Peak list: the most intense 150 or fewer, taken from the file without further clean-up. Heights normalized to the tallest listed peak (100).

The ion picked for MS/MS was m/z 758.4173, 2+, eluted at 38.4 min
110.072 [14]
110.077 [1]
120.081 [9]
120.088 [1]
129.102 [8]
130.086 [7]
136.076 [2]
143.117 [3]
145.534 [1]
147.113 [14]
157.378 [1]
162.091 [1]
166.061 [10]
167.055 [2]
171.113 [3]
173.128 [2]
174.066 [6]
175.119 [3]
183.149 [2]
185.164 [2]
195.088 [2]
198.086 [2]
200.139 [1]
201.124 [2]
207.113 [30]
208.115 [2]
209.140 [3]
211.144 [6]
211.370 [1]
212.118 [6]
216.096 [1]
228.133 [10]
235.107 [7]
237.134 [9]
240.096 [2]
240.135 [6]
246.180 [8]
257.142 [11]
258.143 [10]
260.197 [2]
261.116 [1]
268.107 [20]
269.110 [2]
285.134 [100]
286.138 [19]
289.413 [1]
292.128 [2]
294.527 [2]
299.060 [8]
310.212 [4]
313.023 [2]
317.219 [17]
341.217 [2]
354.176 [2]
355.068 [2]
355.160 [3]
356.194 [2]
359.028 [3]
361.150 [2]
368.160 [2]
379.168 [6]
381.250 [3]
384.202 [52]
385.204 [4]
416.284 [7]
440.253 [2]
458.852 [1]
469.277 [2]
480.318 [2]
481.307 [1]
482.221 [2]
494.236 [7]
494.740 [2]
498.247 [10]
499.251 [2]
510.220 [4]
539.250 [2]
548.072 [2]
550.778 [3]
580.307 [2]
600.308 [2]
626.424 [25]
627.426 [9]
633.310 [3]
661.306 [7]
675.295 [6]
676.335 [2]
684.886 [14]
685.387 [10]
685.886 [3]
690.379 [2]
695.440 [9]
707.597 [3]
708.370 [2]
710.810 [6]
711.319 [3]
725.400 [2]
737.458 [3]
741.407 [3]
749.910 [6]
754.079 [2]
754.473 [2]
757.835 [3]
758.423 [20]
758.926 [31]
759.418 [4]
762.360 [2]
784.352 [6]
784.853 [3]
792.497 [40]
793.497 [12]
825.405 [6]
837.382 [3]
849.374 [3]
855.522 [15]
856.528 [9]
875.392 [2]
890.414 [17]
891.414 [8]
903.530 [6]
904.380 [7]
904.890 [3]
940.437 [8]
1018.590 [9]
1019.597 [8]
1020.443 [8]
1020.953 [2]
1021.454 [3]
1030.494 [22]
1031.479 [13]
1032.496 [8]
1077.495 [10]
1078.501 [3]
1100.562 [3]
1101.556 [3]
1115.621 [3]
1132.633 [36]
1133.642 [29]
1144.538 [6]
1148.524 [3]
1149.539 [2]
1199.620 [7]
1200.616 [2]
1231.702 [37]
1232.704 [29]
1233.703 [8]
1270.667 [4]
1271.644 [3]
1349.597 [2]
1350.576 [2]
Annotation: 147.113 (y1 +K) | 246.180 (y2 +V) | 317.219 (y3 +A) | 416.284 (y4 +V) | 626.424 (y6 +PL) | 754.473 (y7 +Q) | 855.522 (y8 +T) | 1018.590 (y9 +Y) | 1132.633 (y10 +N) | 1231.702 (y11 +V) | 684.886 (y12²⁺ +H) | 285.134 (b2 +FH) | 384.202 (b3 +V) | 498.247 (b4 +N) | 661.306 (b5 +Y) | 762.360 (b6 +T) | 890.414 (b7 +Q) | 494.236 (b8²⁺ +P) | 1100.562 (b9 +L) | 550.778 (b9²⁺) | 1199.620 (b10 +V) | 600.308 (b10²⁺) | 1270.667 (b11 +A) | 129.102 (y1-H2O) | 130.086 (y1-NH3) | 737.458 (y7-NH3) | 1115.621 (y10-NH3) | 257.142 (a2) | 633.310 (a5) | 749.910 (parent-NH3²⁺) | 758.423 (parent²⁺) | 143.117 (int(VA-CO)) | 171.113 (int(VA)) | 183.149 (int(PL-CO)) | 209.140 (int(HV-CO)) | 211.144 (int(PL)) | 237.134 (int(HV)) | 310.212 (int(PLV)) | 381.250 (int(PLVA)) | 440.253 (int(TQPL)) | 480.318 (int(PLVAV)) | 110.072 (Imm-H) | 120.081 (Imm-F) | 136.076 (Imm-Y) | 286.138 (b2 iso1) | 385.204 (b3 iso1) | 494.740 (b8²⁺ iso1) | 499.251 (b4 iso1) | 627.426 (y6 iso1) | 685.387 (y12²⁺ iso1) | 685.886 (y12²⁺ iso2) | 758.926 (parent²⁺ iso1) | 856.528 (y8 iso1) | 891.414 (b7 iso1) | 1019.597 (y9 iso1) | 1101.556 (b9 iso1) | 1133.642 (y10 iso1) | 1200.616 (b10 iso1) | 1232.704 (y11 iso1) | 1233.703 (y11 iso2)
Candidates, best first:
- FHVNYTQPLVAVK (0.99)
Calculated mass: 1514.8245 Da; Mass error: -3.0 ppm; Backbone bonds with an ion: 12 of 12; From protein: Sodium/potassium-transporting ATPase subunit beta-2 (ATP1B2, P14415); Neutral mass: 1514.820 Da

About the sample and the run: The biological source of the sample is Homo sapiens. Enzyme: trypsin. Fragmentation type: HCD.